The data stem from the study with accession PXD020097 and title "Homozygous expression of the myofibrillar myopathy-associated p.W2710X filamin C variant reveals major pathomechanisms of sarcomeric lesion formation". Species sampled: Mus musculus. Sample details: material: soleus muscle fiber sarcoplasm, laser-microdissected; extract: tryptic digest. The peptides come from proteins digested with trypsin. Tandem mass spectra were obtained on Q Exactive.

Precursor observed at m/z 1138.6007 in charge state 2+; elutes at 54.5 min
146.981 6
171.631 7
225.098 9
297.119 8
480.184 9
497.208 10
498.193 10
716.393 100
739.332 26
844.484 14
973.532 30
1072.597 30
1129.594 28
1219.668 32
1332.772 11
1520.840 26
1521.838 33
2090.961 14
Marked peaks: b2-H2O 225.10; b3-NH3 297.12; b5-H2O 497.21; b5-NH3 498.19; y7 716.39; b7-NH3 739.33; y8 844.48; y9 973.53; y10 1072.60; precursor-H2O++ 1129.59; y11 1219.67; y14 1520.84; y14 isotope 1521.84
Proposed sequence: QNANSQLSTLFVEKPQTGSVK
Estimated confidence: 90%
Mass error: +2.6 ppm | Share of listed intensity explained: 88% | Bond coverage: 6 of 20 | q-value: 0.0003 | From protein: Myosin-binding protein C, slow-type (Mybpc1, A0A571BEN1) | Location: 37-57 | Neutral mass: 2275.187 Da